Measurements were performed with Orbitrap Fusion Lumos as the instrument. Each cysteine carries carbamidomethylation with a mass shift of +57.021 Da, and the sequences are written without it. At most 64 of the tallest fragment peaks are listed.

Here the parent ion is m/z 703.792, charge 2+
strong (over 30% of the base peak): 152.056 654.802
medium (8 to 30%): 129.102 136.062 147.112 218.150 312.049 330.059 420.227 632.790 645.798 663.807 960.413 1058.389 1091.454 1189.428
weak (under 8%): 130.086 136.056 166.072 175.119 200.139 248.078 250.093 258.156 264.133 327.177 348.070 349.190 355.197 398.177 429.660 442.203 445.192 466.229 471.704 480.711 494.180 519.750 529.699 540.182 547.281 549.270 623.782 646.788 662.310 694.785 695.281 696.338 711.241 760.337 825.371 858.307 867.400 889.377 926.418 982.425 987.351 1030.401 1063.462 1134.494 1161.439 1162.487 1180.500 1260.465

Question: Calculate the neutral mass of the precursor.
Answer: Neutral mass: 1405.569 Da; formula: (m/z − 1.00728) × 2.

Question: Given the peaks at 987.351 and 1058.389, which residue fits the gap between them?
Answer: Peak-to-peak difference 71.038; matches alanine (A), residue mass 71.037.

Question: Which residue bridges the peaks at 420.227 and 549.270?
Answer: Observed 129.043, residue mass 129.043, matched to glutamate (E).

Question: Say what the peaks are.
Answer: y1 +K at 147.112 | y2 +A at 218.150 | y3 +M at 349.190 | y4 +A at 420.227 | y5 +E at 549.270 | y6 +F at 696.338 | y8 +GN at 867.400 | y9 +D at 982.425 | b2 +RT at 258.156 | b4 +S(ph)D at 540.182 | b6 +GN at 711.241 | b7 +F at 858.307 | b7++ at 429.660 | b8 +E at 987.351 | b8++ at 494.180 | b9 +A at 1058.389 | b9++ at 529.699 | b10 +M at 1189.428 | b11 +A at 1260.465 | y1-H2O at 129.102 | y1-NH3 at 130.086 | y2-H2O at 200.139 | b3-H3PO4 at 327.177 | b4-H3PO4 at 442.203 | b7-H3PO4 at 760.337 | b8-H3PO4 at 889.377 | b8-H3PO4++ at 445.192 | b9-H3PO4 at 960.413 | b9-H3PO4++ at 480.711 | b10-H3PO4 at 1091.454 | b11-H3PO4 at 1162.487 | a9 at 1030.401 | a10 at 1161.439 | parent-H3PO4++ at 654.802 | parent-H2O++ at 694.785 | parent-NH3++ at 695.281

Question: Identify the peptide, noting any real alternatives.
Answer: RTS(ph)DGNFEAMAK (90%); RT(ph)SDGNFEAMAK (5%)
The fragments leave the site open.

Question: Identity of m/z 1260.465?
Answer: Identity of m/z 1260.465: b11 - the first 11 residues (RTSDGNFEAMA), charge 1+.

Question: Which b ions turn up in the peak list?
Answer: b2, b4, b6, b7, b8, b9, b10 and b11.